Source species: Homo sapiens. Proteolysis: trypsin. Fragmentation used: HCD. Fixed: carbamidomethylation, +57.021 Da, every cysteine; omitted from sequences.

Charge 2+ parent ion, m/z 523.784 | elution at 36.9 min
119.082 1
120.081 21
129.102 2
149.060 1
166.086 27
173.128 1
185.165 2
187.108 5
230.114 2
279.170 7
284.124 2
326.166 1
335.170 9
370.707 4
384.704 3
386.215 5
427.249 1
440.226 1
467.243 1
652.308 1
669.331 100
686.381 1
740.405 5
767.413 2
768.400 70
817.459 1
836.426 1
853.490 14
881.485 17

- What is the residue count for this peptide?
  Peptide length = 9 residues.

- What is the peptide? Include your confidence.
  {"TQRPADVIF": "99%"}

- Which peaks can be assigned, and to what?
  669.331 [b6], 768.400 [b7], 166.086 [y1], 120.081 [immonium F], 881.485 [b8], 853.490 [a8], 335.170 [b6++], 279.170 [y2], 740.405 [a7], 386.215 [b3], 384.704 [b7++], 230.114 [b2], 284.124 [int(PAD)], 652.308 [b6-NH3], 817.459 [y7], 440.226 [int(RPAD)], 326.166 [b6-H2O++]

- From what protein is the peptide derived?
  DNA replication licensing factor MCM7 (MCM7, P33993), residues 654 to 662.

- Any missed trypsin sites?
  No site was missed.